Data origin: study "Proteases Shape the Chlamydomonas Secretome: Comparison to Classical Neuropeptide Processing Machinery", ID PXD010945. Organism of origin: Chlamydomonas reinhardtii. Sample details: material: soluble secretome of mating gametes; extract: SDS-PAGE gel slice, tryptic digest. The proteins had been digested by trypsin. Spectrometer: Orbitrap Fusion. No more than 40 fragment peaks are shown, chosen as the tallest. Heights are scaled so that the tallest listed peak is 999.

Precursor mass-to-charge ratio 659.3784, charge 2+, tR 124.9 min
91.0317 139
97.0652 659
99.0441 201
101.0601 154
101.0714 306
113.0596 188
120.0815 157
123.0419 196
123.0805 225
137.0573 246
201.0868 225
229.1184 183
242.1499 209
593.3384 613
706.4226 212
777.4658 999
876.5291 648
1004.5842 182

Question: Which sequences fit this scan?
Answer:
1. AEIQVAIGTLFR | confident, 99%

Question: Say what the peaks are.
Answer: 101.07 is immonium Q; 120.08 is immonium F; 201.09 is b2; 242.15 is int IQ; 593.34 is y5; 706.42 is y6; 777.47 is y7; 876.53 is y8; 1004.58 is y9